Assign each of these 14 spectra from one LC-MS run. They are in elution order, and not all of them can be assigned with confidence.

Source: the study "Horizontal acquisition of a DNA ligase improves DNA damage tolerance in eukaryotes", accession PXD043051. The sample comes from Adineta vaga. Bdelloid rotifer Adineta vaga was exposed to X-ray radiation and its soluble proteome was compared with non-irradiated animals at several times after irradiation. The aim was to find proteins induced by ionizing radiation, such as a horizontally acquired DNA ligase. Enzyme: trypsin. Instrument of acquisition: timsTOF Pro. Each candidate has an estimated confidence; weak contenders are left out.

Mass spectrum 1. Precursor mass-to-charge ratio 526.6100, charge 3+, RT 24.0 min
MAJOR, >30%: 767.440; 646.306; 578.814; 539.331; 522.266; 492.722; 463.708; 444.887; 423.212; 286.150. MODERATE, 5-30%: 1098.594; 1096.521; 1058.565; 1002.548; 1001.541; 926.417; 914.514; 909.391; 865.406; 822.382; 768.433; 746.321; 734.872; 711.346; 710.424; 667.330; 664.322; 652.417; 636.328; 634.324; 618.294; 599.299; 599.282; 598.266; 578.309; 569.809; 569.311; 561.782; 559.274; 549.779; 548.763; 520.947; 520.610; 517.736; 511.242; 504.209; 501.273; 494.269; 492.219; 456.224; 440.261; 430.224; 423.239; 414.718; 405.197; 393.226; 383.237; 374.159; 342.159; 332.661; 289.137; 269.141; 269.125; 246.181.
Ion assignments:
y2+	246.181
y3+	440.261
y4+	539.331
y5+	652.417
y6+	767.440
y7+	914.514
y8+	1001.541
y8++	501.273
y9+	1058.565
y10++	578.309
b2+	286.150
b3+	423.212
b6+	664.322
b6++	332.661
b8+	926.417
b8++	463.708
y3-NH3+	423.239
y10-H2O++	569.311
b2-NH3+	269.125
b3-H2O+	405.197
b5-H2O+	559.274
b6-H2O+	646.306
b8-NH3+	909.391
b9-H2O++	511.242
p-H2O+++	520.610
internal-VH(cam)V	393.226
internal-PGSFD	504.209
internal-DIVH(cam)	522.266
p-H2O+++ isotope	520.947
y10-H2O++ isotope	569.809
Sequences that fit:
#1 ERHPGSFDIVH(cam)VK: 0.70
#2 another sequence or form: 0.30
Observed mass: 1576.808 Da

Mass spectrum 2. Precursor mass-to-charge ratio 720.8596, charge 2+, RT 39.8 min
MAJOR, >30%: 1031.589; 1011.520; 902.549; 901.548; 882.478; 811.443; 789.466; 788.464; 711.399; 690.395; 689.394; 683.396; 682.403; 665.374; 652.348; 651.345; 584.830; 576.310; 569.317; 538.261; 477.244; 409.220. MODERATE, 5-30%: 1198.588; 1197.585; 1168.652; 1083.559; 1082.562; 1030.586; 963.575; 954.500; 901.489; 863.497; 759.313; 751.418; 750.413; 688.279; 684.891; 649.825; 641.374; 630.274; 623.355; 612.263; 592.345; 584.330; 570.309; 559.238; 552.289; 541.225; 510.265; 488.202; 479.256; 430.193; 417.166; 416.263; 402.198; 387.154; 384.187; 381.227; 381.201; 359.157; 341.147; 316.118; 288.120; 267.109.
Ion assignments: none made
Sequences that fit: not identified
Observed mass: 1439.705 Da

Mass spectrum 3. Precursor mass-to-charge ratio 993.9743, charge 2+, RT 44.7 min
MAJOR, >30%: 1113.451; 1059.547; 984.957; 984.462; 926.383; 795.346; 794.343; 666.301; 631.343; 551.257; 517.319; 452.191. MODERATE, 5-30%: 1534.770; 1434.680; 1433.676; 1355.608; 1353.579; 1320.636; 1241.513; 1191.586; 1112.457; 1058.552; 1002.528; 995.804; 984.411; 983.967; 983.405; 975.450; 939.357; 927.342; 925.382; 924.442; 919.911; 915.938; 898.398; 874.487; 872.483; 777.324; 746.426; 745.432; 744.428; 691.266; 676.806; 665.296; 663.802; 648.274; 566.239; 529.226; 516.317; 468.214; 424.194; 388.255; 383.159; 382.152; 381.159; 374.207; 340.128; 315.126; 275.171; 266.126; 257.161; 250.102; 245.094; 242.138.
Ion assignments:
y2+	275.171
y3+	388.255
y4+	516.317
y5+	631.343
y6+	744.428
y7+	872.483
y9+	1058.552
y13+	1534.770
b2+	266.126
b3+	381.159
b4+	452.191
b5+	551.257
b12+	1355.608
y2-H2O+	257.161
y16-H2O++	915.938
a4+	424.194
p-H2O++	984.462
p-NH3++	984.957
y4+ isotope	517.319
y6+ isotope	745.432
y9+ isotope	1059.547
Sequences that fit:
#1 HQDAVTEM(ox)GEQIDQLQK via the M+1 peak: 0.99
Molecular formula: C81H132N24O32S | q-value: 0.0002 | Observed mass: 1985.934 Da (M+1 peak) | Residues whose order the peaks leave open: H1-Q2, T6-M8, G9-E10, Q16-K17

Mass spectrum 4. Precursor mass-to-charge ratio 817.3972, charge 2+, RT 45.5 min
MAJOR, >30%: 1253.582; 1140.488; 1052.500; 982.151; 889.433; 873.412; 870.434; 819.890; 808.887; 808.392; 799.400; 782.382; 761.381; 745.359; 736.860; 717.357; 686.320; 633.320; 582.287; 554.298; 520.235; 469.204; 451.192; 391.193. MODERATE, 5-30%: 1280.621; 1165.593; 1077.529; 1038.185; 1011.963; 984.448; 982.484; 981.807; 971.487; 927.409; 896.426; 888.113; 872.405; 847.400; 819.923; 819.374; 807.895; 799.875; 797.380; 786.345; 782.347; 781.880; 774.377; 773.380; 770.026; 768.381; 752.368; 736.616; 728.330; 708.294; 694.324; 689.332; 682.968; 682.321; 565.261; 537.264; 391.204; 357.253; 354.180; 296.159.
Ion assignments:
y3+	391.193
y4+	520.235
y5+	633.320
y6+	761.381
y7+	889.433
y8+	1052.500
y9+	1165.593
y10+	1280.621
b3+	354.180
b4+	469.204
b5+	582.287
b6+	745.359
b7+	873.412
y7-NH3+	872.405
b4-H2O+	451.192
b5-NH3+	565.261
b6-NH3+	728.330
b8-NH3+	984.448
a6+	717.357
p-H2O++	808.392
p-NH3++	808.887
Sequences that fit:
#1 (pyro)-EKNDIYQQLESER: 0.35
#2 (pyro)-EKNDLYQQLESER: 0.35
#3 another sequence or form: 0.30
Mass alone cannot separate the I and L versions.
Observed mass: 1632.780 Da

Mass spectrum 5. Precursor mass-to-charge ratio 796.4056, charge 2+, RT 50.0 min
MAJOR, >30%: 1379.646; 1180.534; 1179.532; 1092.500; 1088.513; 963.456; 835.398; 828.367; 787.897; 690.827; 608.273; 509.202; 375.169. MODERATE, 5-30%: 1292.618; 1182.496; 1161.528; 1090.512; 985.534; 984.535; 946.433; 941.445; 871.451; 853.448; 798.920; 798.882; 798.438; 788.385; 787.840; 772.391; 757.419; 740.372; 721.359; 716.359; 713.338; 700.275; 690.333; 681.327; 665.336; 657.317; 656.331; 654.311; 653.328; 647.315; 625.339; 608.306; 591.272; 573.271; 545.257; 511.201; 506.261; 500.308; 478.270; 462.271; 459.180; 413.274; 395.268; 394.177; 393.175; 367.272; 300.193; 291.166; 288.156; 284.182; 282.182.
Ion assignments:
y3+	291.166
y4+	394.177
y5+	509.202
y6+	608.273
y7+	721.359
y8+	835.398
y9+	963.456
y10+	1092.500
y11+	1179.532
y12+	1292.618
y13+	1379.646
y13++	690.333
b3+	300.193
b4+	413.274
b5+	500.308
b8+	871.451
b9+	984.535
y9-NH3+	946.433
y11-H2O+	1161.528
y13-H2O++	681.327
b3-H2O+	282.182
b4-H2O+	395.268
b8-H2O+	853.448
p-NH3++	787.897
internal-SLS	288.156
y11+ isotope	1180.534
Sequences that fit:
#1 LVSLSEQNLVDCSGK: 0.99
Molecular formula: C66H114N18O25S | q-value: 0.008 | Observed mass: 1590.797 Da | Residues whose order the peaks leave open: L1-V2, S13-K15

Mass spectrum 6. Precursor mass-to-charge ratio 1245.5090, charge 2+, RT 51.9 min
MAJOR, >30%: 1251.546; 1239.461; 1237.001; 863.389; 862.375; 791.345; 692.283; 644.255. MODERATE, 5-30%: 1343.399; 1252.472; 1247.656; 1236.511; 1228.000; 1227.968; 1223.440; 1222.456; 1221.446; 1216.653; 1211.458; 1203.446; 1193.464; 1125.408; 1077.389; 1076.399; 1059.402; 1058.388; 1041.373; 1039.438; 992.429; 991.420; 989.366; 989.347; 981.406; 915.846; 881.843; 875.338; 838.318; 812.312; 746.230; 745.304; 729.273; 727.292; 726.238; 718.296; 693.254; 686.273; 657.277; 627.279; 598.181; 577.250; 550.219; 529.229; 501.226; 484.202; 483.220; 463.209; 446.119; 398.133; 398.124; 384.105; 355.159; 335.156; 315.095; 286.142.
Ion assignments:
y2+	335.156
y3+	463.209
y4+	577.250
y5+	692.283
y6+	791.345
y7+	862.375
y8+	991.420
y10+	1251.546
y16++	981.406
b5+	529.229
b6+	644.255
b7+	745.304
b9+	989.366
b10+	1076.399
b11+	1239.461
b4-H2O+	398.133
b7-H2O+	727.292
b10-H2O+	1058.388
b11-H2O+	1221.446
b11-NH3+	1222.456
p-H2O++	1236.511
p-NH3++	1237.001
internal-N(deam)GI	286.142
Sequences that fit:
#1 ENN(deam)GIDTEDSYPYEAVDNQC(cam)R: 0.85
#2 EN(deam)NGIDTEDSYPYEAVDNQC(cam)R: 0.15
Localization is not certain.
Molecular formula: C101H148N28O44S | Observed mass: 2489.003 Da | Residues whose order the peaks leave open: E1-I5, E8-D9, P12-Y13, C20-R21

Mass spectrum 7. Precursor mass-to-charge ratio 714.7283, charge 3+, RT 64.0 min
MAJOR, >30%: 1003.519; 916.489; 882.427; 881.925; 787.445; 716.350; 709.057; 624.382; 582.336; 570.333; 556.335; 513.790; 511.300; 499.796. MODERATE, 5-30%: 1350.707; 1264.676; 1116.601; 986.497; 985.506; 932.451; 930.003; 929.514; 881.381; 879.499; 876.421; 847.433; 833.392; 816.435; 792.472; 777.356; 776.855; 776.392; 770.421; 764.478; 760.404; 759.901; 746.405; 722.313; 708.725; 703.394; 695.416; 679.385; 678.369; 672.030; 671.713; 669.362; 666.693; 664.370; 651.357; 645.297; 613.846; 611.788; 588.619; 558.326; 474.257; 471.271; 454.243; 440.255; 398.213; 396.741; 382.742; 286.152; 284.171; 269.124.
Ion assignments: none made
Sequences that fit: unknown
Observed mass: 2141.163 Da

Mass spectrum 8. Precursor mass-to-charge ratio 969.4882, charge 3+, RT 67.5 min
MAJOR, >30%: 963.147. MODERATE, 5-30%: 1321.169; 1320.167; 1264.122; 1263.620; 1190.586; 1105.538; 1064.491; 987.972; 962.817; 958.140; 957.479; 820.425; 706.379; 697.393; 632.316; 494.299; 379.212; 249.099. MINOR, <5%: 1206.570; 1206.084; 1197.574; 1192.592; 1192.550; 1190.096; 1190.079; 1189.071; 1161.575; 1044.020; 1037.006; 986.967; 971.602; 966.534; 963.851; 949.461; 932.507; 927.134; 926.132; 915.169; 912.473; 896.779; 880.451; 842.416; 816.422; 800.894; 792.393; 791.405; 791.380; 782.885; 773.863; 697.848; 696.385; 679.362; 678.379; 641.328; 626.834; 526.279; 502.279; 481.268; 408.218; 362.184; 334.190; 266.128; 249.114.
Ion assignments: none made
Sequences that fit: unidentified
Observed mass: 2905.443 Da

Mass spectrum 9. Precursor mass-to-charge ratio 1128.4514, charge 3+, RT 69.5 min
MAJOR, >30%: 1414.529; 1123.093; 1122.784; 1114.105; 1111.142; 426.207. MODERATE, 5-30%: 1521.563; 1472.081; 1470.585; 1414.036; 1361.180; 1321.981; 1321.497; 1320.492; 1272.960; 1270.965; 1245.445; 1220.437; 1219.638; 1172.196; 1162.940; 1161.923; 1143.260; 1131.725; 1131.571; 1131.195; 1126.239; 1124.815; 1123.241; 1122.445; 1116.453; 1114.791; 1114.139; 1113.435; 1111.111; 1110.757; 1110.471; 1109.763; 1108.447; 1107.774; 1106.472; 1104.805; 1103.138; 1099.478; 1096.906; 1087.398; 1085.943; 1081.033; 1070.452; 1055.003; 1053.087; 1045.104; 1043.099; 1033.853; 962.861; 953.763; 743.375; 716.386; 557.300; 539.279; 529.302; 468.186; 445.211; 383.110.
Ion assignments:
y24++	1414.036
y25++	1470.585
b5+	557.300
b6+	743.375
b4-H2O+	426.207
b5-H2O+	539.279
p-H2O+++	1122.445
p-NH3+++	1122.784
y24++ isotope	1414.529
Sequences that fit:
#1 DNLTLWTTDMP(ox)GDNDNAHNEVQDVDDEQK with a calcium ion in place of two protons (+37.947 Da) (unlocalised): 0.30
#2 DNLTLWTTDM(ox)PGDNDNAHNEVQDVDDEQK plus a calcium ion in place of two protons (+37.947 Da), site not determined: 0.10
#3 another sequence or form: 0.60
Localization is not certain.
Observed mass: 3382.332 Da

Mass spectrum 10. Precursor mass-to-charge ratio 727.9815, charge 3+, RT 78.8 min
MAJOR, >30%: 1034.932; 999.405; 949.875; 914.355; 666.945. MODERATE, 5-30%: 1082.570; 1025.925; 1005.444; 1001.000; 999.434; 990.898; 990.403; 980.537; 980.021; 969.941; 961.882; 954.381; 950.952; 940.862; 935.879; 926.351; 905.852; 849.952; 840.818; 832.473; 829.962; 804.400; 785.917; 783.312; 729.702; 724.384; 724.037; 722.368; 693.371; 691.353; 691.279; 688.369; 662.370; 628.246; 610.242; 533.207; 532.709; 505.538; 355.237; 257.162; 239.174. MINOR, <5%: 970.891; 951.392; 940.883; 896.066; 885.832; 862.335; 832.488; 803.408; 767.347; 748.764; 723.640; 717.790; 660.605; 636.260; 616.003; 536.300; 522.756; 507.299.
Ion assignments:
y6+	688.369
y9+	1005.444
y11++	636.260
y12++	717.790
y13++	783.312
y14++	840.818
y15++	914.355
y16++	949.875
y17++	999.405
y18++	1034.932
b4+	355.237
y2-H2O+	257.162
y15-NH3++	905.852
y16-H2O++	940.862
y17-H2O++	990.403
y17-NH3++	990.898
y18-H2O++	1025.925
Sequences that fit:
#1 LAVAFDMYDISDDGQIDQK and a calcium ion in place of two protons (+37.947 Da), position not fixed by the fragments: 0.90
Observed mass: 2180.923 Da

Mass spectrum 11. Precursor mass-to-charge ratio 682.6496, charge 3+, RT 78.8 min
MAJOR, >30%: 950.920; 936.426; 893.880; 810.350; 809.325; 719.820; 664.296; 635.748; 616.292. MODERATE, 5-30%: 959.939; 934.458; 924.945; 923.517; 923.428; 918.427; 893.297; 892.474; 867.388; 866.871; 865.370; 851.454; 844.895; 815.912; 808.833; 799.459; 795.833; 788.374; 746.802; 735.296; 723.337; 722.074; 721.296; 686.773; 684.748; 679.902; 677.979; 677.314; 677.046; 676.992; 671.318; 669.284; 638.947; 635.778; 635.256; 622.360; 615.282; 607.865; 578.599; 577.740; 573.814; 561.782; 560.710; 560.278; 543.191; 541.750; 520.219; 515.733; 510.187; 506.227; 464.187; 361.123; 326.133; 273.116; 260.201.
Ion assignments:
y2+	260.201
y8+	892.474
y11++	635.778
y12++	664.296
y14++	810.350
y16++	923.428
y13-H2O++	719.820
Sequences that fit:
#1 AELLYEGPQDDEAFLGIK plus a calcium ion in place of two protons (+37.947 Da), site not determined: 0.40
#2 another sequence or form: 0.60
Observed mass: 2044.927 Da

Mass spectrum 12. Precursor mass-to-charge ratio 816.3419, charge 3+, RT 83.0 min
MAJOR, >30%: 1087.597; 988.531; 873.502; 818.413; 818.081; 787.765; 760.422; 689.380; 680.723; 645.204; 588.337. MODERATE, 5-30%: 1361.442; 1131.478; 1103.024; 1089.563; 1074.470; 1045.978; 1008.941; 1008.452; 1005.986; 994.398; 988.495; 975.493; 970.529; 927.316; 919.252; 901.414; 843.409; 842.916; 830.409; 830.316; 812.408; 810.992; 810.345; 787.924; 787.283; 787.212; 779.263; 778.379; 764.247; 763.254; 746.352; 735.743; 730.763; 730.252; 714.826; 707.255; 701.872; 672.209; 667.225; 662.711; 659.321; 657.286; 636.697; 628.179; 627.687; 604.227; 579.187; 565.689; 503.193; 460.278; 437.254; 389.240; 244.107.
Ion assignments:
y3+	389.240
y4+	460.278
y5+	588.337
y6+	689.380
y7+	760.422
y8+	873.502
y8++	437.254
y9+	988.531
y10+	1087.597
y18++	1008.452
y20++	1131.478
b7+	787.212
y9-H2O+	970.529
p-H2O+++	810.345
internal-MQQD	503.193
Sequences that fit:
#1 NADMSEDMQQDAVDIATQALEK + an aluminium ion in place of three protons (+23.958 Da) (site open): 0.90
Observed mass: 2446.004 Da

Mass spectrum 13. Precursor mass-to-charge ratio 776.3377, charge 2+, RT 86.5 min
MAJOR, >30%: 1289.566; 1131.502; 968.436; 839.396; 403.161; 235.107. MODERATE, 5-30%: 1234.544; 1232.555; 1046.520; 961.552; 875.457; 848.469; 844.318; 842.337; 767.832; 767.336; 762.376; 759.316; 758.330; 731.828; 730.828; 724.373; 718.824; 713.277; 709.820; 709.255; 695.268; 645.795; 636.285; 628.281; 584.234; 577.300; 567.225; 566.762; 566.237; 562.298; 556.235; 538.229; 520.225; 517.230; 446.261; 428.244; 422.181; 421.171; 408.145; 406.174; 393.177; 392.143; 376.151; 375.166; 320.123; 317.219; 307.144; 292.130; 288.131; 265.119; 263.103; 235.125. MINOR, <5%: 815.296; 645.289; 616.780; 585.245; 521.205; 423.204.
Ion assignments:
y3+	317.219
y4+	446.261
y5+	577.300
y6+	724.373
y7+	839.396
y8+	968.436
y9+	1131.502
y10+	1232.555
y10++	616.780
y11+	1289.566
y11++	645.289
y12++	718.824
b2+	263.103
b3+	320.123
b4+	421.171
b5+	584.234
b6+	713.277
y4-H2O+	428.244
y11-H2O++	636.285
y12-H2O++	709.820
b4-H2O+	403.161
b6-H2O+	695.268
a2+	235.107
a3+	292.130
a4+	393.177
p-H2O++	767.336
p-NH3++	767.832
internal-TY	265.119
internal-EDF	392.143
y11++ isotope	645.795
Sequences that fit:
#1 N(deam)FGTYEDFMEGLK: 0.99
Molecular formula: C70H98N14O24S | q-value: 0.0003 | Observed mass: 1550.661 Da | Residues whose order the peaks leave open: G11-K13

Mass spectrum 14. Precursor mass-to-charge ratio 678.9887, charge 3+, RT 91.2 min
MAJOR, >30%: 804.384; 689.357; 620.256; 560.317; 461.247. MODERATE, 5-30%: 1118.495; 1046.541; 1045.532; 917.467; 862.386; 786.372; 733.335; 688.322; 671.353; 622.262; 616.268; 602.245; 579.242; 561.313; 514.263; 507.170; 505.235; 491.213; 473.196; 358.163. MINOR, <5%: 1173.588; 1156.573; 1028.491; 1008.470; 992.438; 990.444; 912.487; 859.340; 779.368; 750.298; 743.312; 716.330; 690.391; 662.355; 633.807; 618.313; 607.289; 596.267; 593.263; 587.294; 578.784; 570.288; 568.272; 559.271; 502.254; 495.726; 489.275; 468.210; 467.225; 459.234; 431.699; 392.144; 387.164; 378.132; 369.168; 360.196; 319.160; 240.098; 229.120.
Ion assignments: none made
Sequences that fit: not identified
Observed mass: 2033.944 Da